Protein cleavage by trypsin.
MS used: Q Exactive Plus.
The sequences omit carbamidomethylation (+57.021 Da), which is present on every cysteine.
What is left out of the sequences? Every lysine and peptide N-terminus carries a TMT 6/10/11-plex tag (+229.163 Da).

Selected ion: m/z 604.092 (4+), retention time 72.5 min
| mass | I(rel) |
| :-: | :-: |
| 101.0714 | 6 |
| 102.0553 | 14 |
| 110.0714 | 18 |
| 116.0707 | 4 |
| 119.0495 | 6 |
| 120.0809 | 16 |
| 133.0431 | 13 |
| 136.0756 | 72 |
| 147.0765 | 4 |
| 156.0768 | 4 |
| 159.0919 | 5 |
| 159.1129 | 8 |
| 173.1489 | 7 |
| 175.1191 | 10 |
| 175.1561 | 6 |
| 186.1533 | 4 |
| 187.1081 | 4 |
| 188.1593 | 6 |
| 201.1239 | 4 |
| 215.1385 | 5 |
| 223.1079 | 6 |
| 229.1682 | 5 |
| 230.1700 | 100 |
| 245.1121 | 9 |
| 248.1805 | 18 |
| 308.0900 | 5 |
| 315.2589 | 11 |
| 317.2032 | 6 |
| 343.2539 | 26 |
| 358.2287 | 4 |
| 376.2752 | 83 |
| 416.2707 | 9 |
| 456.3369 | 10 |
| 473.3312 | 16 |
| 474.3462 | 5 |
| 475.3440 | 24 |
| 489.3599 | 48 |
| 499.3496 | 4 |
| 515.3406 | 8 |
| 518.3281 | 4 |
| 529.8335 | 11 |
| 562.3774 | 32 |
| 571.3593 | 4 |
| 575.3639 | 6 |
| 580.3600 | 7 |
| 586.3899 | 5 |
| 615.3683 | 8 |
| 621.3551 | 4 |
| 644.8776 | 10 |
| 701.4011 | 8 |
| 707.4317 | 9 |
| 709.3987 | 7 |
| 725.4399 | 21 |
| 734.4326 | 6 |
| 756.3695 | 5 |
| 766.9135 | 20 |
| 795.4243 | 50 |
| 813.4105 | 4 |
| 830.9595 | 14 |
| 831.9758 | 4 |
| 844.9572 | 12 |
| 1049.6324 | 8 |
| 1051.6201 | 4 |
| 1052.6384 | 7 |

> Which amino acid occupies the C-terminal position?
Lysine, written K.

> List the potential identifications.
SVVADKTEEDGVYSVK [99%]

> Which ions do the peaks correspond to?
102.0553 imm. E | 136.0756 imm. Y | 159.1129 internal-SV-CO | 187.1081 internal-SV | 230.1700 tag ion | 317.2032 b1 | 376.2752 y1 | 416.2707 b2 | 475.3440 y2 | 515.3406 b3 | 529.8335 b6²⁺ | 562.3774 y3 | 580.3600 b7²⁺ | 644.8776 b8²⁺ | 701.4011 b5 | 707.4317 y4-H2O | 709.3987 b9²⁺ | 725.4399 y4 | 766.9135 b10²⁺ | 795.4243 b11²⁺ | 844.9572 b12²⁺

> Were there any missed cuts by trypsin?
1: after K6.

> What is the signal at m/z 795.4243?
For m/z 795.4243, the assignment is b11²⁺: the first 11 residues (SVVADKTEEDG), charge 2+.